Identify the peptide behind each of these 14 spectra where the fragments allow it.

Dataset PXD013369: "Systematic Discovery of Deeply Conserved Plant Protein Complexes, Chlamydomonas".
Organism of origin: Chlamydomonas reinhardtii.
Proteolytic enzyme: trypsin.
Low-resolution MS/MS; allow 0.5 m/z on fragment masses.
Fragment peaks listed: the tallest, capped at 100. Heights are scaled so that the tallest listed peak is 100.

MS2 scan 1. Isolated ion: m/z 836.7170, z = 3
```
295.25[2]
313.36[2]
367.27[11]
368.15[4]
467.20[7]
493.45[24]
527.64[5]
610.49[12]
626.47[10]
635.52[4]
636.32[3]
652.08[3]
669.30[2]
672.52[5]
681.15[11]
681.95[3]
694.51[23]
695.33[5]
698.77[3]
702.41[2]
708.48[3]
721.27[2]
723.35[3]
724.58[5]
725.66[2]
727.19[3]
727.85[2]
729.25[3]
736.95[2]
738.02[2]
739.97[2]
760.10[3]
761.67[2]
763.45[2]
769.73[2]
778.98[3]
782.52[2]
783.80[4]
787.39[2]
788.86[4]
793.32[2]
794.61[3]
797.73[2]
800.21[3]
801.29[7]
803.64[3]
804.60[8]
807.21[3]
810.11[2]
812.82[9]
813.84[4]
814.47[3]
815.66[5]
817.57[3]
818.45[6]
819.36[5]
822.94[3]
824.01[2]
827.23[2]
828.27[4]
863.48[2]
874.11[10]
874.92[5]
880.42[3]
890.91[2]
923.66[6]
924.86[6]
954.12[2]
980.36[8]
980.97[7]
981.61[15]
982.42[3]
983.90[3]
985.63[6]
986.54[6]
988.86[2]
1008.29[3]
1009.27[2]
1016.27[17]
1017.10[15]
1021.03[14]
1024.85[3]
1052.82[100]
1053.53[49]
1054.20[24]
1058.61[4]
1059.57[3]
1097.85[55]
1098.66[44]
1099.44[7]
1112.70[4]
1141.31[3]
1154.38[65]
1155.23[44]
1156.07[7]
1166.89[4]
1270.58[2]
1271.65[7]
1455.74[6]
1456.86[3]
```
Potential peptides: none found

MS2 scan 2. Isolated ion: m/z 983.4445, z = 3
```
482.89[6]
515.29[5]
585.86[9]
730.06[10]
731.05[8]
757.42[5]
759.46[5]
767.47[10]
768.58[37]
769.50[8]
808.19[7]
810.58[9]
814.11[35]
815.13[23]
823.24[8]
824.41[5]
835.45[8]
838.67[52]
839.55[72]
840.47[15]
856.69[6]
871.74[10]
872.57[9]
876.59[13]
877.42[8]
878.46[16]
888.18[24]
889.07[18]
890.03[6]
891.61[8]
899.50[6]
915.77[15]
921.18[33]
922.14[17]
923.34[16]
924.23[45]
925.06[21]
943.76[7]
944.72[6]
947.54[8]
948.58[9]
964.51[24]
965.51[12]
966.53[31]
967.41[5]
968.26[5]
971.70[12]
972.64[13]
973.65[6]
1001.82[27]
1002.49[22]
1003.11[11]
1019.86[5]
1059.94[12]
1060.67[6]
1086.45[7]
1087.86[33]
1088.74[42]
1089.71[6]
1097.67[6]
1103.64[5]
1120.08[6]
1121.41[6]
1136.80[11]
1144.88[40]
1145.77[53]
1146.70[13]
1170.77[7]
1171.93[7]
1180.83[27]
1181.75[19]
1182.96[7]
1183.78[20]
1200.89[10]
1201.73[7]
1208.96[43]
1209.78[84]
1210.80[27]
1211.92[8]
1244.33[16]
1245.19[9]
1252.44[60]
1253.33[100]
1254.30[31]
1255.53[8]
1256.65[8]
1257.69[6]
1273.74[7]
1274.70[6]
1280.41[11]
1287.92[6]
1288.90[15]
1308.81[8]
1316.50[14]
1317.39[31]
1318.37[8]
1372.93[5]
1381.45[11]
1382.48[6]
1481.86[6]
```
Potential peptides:
1) STEGASGANGDGVAVGC(+57.02)RPAAVPC(+57.02)C(+57.02)VLC(+57.02)R (very high)
Modifications: carbamidomethylation on C17, carbamidomethylation on C24, carbamidomethylation on C25 and carbamidomethylation on C28 | Formula: C116H194N40O42S4 | Error: -1.4 ppm | Matched intensity: 25% | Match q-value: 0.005 | Taxon: Chlamydomonas reinhardtii
Assignments: 964.51: y7+, 482.89: y7++, 730.06: y12++, 838.67: y14++ +GC(+57.02), 888.18: y15++ +V, 1001.82: y18++ +GVA, 1087.86: y20++ +GD, 1144.88: y21++ +N, 1208.96: y23++ +GA, 1252.44: y24++ +S, 1316.50: y26++ +GA, 921.18: y27+++ +E, 1103.64: b13+, 1273.74: b15+ +AV, 1121.41: b24++, 515.29: b6-H2O+, 1086.45: b13-NH3+, 965.51: y7+ isotope, 1274.70: b15+ isotope

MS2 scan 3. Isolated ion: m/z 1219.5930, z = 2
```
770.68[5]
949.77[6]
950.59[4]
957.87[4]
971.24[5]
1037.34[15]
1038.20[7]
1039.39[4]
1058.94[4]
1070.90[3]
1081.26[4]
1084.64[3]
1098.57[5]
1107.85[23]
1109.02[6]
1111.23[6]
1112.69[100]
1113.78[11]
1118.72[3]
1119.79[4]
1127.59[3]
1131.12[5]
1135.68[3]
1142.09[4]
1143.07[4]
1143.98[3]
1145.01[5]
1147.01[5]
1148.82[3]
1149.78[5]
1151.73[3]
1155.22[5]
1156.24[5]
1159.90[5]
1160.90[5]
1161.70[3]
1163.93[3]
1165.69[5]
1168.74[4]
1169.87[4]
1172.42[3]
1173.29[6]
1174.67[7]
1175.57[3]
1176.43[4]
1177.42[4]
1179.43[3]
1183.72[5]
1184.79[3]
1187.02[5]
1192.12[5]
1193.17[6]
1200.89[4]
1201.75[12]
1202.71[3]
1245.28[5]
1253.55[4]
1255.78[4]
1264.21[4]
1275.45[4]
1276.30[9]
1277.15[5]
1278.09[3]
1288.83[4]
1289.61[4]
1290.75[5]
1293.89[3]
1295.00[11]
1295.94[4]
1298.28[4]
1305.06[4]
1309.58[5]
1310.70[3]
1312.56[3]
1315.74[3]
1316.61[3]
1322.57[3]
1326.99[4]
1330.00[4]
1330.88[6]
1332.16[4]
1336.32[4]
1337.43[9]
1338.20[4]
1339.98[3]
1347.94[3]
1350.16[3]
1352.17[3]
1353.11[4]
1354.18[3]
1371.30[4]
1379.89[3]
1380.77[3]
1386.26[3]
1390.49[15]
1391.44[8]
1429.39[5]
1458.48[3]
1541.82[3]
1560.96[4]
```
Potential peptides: unidentified

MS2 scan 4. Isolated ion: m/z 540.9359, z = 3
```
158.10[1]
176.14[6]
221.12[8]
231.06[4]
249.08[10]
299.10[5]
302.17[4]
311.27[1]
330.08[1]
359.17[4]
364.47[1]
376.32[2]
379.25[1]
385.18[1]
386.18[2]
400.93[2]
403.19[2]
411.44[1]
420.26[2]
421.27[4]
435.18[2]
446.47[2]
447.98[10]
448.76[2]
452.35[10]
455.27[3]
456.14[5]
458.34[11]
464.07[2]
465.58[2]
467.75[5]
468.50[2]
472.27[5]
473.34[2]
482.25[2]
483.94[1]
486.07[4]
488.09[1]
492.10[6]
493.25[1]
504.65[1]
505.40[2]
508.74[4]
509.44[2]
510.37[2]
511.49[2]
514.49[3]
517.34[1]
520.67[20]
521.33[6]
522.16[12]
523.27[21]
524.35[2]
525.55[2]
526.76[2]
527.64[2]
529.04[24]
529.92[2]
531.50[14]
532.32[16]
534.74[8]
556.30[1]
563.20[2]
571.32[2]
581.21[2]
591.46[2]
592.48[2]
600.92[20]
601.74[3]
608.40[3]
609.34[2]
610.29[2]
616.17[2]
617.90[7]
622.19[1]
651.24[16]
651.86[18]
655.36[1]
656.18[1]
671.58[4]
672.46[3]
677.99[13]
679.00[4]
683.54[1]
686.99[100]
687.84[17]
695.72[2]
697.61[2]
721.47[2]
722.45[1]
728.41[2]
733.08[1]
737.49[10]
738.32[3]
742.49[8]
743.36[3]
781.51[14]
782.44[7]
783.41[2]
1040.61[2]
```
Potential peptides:
1) FTATC(+57.02)PSGAHVIGFR (very high)
Modifications: carbamidomethylation on C5 | Formula: C72H109N21O20S | Error: -1.2 ppm | Matched intensity: 41% | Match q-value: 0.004 | Taxon: Chlamydomonas reinhardtii
Assignments: 492.10: y4+, 472.27: y9++, 1040.61: y10+ +P, 520.67: y10++, 600.92: y11++ +C(+57.02), 651.24: y12++ +T, 686.99: y13++ +A, 458.34: y13+++, 737.49: y14++ +T, 249.08: b2+ +FT, 231.06: b2-H2O+, 221.12: a2+, 677.99: b6+ or y13-H2O++, 534.74: p-H2O+++, 493.25: y4+ isotope

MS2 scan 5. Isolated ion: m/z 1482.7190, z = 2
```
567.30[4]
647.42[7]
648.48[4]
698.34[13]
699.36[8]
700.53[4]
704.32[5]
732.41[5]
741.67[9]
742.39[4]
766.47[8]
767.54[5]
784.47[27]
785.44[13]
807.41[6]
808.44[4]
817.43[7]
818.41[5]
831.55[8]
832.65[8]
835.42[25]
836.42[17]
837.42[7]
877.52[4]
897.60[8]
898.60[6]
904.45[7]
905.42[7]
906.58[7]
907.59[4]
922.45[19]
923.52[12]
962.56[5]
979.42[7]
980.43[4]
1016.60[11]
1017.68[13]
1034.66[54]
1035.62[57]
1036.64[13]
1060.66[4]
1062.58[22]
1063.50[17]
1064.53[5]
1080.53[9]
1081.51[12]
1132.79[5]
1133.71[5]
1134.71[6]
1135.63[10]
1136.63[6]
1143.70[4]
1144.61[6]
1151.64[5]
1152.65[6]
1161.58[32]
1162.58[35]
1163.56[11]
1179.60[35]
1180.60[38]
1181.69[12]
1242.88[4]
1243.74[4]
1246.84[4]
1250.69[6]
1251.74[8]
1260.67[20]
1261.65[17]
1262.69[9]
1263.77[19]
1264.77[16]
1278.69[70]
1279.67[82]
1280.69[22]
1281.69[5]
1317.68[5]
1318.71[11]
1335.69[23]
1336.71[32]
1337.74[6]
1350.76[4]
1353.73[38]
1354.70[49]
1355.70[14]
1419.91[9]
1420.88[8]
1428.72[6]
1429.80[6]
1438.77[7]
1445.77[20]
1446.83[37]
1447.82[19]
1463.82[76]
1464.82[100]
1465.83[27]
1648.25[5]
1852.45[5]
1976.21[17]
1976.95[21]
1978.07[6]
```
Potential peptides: none found

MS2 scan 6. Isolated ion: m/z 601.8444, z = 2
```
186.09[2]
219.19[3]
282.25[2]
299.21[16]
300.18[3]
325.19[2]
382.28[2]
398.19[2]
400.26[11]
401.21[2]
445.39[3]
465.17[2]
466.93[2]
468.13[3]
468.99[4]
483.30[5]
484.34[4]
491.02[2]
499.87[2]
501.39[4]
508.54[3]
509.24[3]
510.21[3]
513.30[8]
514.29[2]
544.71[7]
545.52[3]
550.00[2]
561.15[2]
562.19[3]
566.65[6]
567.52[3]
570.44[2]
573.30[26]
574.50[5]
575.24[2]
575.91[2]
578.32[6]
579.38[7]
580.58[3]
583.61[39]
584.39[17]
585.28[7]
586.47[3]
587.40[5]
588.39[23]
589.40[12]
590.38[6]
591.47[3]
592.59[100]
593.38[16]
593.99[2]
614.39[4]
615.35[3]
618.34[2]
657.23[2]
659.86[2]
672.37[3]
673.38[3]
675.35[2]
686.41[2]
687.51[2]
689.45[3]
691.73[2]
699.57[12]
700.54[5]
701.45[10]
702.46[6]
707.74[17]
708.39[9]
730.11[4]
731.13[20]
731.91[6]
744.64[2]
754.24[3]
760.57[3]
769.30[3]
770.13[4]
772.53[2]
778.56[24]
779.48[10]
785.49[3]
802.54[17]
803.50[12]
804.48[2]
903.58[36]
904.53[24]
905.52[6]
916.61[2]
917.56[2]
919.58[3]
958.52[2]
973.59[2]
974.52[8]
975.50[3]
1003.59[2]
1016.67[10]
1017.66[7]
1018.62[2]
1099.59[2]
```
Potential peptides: unknown

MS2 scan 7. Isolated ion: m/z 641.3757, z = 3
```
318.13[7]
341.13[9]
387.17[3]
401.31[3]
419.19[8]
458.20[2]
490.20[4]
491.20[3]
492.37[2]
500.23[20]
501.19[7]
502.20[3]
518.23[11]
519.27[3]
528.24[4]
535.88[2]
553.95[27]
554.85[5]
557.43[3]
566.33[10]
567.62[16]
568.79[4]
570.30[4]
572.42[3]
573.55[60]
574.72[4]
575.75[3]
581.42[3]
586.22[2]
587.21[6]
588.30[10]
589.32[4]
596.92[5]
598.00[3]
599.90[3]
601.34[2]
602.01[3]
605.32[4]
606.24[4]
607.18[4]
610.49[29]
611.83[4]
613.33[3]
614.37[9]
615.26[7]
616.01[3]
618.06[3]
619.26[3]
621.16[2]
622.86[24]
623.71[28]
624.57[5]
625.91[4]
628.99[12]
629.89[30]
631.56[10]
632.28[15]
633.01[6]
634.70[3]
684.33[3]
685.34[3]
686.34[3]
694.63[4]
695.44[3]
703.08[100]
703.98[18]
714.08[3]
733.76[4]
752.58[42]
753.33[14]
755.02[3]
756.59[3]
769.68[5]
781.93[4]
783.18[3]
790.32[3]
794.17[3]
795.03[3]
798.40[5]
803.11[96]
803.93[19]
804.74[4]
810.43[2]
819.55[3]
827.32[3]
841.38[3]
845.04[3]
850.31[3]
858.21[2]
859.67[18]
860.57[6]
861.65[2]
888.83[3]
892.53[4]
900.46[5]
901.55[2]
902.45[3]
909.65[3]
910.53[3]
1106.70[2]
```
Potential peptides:
1) GFITVNALPGADAPKPIIK (very high)
Modifications: none | Formula: C90H148N22O24 | Error: +0.8 ppm | Matched intensity: 50% | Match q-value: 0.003 | Taxon: Chlamydomonas reinhardtii
Assignments: 1106.70: y11+, 553.95: y11++, 610.49: y12++ +L, 703.08: y14++ +NA, 752.58: y15++ +V, 803.11: y16++ +T, 859.67: y17++ +I, 573.55: y17+++, 318.13: b3+ +GFI, 419.19: b4+ +T, 518.23: b5+ +V, 632.28: b6+ +N, 500.23: b5-H2O+, 614.37: b13++ or b6-H2O+, 501.19: b5-H2O+ isotope, 519.27: b5+ isotope

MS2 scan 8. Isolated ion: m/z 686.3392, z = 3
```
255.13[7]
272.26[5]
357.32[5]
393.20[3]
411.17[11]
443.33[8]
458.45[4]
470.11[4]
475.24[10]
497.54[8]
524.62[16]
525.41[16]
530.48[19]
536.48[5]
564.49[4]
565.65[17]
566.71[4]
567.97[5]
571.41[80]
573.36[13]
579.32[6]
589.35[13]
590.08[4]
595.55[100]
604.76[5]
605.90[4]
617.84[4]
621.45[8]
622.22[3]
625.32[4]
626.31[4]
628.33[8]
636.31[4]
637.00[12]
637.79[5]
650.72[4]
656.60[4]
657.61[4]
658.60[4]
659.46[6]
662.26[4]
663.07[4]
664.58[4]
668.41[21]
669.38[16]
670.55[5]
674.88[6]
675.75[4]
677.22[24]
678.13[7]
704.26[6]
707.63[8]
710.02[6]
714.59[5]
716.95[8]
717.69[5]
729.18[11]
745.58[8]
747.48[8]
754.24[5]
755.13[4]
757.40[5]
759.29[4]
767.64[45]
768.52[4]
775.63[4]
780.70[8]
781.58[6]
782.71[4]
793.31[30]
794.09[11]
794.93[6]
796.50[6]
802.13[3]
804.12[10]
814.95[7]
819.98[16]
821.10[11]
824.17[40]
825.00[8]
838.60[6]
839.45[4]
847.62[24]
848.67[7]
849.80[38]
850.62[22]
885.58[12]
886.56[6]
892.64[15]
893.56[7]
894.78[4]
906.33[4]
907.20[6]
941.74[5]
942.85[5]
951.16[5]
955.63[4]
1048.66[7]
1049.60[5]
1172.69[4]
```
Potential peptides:
1) SWHLTC(+57.02)SNWPSKPLTSR (high)
Modifications: carbamidomethylation on C6 | Formula: C91H137N27O26S | Error: +0.4 ppm | Matched intensity: 27% | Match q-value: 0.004 | Taxon: Chlamydomonas reinhardtii
Assignments: 573.36: y5+, 885.58: y8+ +PSK, 637.00: y11++ +SNW, 767.64: y13++ +TC(+57.02), 824.17: y14++ +L, 892.64: y15++ +H, 595.55: y15+++, 411.17: b3+ +SWH, 625.32: b5+ +LT, 565.65: b14+++, 886.56: y8+ isotope

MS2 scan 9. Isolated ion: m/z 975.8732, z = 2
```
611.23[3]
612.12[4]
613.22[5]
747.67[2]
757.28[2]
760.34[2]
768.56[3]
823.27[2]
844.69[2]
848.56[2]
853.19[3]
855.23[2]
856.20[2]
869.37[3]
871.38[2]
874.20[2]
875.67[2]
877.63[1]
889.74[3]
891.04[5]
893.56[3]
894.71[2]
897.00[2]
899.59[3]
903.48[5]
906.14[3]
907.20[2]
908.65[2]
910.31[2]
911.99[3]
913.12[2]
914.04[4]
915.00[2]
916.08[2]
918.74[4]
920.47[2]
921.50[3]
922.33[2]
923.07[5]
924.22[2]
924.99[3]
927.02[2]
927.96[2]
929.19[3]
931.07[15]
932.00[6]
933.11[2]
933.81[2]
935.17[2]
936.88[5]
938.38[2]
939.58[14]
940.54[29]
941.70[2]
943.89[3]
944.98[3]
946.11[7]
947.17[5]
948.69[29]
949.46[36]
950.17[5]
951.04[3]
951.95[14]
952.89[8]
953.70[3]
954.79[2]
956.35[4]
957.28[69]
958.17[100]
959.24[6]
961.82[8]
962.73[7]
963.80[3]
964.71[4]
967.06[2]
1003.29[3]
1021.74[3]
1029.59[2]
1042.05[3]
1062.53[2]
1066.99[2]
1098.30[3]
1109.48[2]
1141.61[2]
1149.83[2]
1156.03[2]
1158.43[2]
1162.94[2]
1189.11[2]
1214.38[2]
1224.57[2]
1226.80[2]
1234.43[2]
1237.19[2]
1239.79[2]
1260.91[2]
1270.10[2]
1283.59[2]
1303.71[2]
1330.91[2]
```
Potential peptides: unidentified

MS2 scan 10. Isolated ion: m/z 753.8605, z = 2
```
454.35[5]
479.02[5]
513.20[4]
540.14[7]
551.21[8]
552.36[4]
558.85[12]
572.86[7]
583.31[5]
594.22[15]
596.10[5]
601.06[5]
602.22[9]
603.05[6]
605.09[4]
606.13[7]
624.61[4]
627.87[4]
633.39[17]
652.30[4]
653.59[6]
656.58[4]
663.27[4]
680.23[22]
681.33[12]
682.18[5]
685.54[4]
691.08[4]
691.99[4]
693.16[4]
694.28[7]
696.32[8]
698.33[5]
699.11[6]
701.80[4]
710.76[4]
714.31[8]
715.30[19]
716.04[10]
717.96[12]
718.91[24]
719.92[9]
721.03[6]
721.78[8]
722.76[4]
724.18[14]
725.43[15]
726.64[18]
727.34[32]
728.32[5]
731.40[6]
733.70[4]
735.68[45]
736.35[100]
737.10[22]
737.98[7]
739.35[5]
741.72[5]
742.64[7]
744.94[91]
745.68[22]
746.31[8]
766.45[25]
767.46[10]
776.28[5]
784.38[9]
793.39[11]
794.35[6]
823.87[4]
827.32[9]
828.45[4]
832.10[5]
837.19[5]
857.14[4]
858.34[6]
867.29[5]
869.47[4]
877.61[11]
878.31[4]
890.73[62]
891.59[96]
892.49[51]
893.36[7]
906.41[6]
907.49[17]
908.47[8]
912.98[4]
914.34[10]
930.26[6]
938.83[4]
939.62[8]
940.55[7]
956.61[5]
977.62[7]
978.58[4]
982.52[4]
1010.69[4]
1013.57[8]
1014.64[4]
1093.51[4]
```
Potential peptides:
1) EEAAEALIEQM(+15.99)TR (very low)
Assignments: 551.21: y4+, 680.23: y5+ +E, 793.39: y6+ +I, 906.41: y7+ +L, 714.31: b7+, 827.32: b8+ +I, 583.31: b6-H2O+, 696.32: b7-H2O+, 744.94: p-H2O++, 745.68: p-NH3++, 681.33: y5+ isotope, 794.35: y6+ isotope, 828.45: b8+ isotope

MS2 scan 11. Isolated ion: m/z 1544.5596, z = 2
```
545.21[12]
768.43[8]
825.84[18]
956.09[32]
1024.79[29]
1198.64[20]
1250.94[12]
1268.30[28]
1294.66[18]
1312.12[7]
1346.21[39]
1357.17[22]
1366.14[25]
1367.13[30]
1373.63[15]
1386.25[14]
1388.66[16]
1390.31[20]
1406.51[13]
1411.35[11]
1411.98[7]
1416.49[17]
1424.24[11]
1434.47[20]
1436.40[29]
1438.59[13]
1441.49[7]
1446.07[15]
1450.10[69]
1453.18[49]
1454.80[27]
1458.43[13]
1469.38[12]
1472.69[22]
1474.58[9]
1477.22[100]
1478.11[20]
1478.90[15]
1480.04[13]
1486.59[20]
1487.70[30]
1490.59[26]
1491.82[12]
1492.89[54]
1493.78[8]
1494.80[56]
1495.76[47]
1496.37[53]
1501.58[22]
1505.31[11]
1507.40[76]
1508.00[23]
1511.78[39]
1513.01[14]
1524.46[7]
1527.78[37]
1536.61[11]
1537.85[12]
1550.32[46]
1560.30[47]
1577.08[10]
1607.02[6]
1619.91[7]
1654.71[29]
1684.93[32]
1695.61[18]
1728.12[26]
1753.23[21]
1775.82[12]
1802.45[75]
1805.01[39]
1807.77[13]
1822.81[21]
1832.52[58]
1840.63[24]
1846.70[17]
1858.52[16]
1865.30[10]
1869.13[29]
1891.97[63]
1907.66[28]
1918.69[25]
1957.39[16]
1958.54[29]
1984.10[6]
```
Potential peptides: unknown

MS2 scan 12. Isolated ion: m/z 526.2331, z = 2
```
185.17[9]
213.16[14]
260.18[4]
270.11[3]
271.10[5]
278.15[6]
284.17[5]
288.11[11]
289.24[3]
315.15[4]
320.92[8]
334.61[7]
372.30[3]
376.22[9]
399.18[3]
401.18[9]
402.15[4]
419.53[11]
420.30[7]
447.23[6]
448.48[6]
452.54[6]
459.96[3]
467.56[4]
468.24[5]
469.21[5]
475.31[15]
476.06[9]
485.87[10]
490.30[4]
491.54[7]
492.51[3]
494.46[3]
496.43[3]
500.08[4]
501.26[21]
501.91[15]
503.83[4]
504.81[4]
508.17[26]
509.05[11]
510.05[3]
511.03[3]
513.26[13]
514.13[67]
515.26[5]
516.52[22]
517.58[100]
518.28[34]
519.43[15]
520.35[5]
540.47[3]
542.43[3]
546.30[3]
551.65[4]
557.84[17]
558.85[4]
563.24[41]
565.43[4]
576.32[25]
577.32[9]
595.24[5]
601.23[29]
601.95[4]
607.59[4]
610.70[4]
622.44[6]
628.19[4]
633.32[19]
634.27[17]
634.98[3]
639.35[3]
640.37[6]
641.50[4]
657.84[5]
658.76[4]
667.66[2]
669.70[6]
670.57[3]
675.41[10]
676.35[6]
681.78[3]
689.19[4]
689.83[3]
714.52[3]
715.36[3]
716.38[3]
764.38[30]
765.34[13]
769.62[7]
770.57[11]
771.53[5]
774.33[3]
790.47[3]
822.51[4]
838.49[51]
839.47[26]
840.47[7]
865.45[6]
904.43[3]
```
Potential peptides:
1) WTMPEEMK (low)
Assignments: 278.15: y2+ +MK, 633.32: y5+ +PEE, 764.38: y6+ +M, 865.45: y7+ +T, 288.11: b2+ +WT, 774.33: b6+, 270.11: b2-H2O+, 401.18: b3-H2O+, 517.58: p-H2O++, 765.34: y6+ isotope

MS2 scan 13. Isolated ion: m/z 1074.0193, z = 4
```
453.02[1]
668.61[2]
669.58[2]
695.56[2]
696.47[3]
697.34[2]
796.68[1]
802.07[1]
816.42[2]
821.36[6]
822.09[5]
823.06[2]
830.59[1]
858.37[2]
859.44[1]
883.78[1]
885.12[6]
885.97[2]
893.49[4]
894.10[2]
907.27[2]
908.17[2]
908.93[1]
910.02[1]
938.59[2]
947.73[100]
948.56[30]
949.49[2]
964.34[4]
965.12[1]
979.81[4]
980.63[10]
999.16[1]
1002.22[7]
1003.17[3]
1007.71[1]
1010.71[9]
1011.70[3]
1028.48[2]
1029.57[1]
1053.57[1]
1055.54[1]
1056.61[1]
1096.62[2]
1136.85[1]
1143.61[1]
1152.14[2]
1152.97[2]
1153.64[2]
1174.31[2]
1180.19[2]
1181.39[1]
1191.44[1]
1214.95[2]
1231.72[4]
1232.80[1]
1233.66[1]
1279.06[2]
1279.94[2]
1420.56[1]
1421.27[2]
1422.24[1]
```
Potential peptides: no peptide assigned

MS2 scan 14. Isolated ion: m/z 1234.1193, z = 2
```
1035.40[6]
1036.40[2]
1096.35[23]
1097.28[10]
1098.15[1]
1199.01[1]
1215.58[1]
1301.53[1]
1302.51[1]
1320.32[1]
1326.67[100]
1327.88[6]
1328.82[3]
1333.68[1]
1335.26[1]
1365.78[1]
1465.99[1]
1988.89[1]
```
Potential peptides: none found